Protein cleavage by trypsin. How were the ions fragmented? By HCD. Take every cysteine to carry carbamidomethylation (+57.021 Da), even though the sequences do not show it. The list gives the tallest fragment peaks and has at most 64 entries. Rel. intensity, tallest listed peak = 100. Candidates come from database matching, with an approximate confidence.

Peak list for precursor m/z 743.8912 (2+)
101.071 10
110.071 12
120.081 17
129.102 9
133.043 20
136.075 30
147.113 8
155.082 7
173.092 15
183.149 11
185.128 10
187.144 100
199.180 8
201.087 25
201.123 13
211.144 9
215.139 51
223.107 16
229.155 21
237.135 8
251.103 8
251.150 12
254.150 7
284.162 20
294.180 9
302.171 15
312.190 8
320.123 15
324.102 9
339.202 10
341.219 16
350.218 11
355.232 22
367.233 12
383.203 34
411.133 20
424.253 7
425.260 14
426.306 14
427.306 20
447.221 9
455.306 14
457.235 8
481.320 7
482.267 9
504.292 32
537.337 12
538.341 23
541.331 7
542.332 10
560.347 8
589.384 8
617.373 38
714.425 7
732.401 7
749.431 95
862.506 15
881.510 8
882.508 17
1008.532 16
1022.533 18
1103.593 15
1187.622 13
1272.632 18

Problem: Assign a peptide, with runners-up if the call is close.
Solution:
1) TLSYCLPGIVHIN	confident

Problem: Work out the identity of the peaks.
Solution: 110.071 Imm-H, 133.043 Imm-C(cam), 136.075 Imm-Y, 187.144 a2, 215.139 b2, 284.162 b3-H2O, 302.171 b3, 350.218 int. IVH, 367.233 int. PGIV, 383.203 y3, 411.133 int. SYC, 447.221 b4-H2O, 482.267 y4, 504.292 int. PGIVH, 617.373 int. PGIVHI, 732.401 y7-NH3, 749.431 y7, 862.506 y8, 1022.533 y9, 1272.632 y11

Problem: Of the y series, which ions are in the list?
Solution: y3, y4, y7, y8, y9 and y11.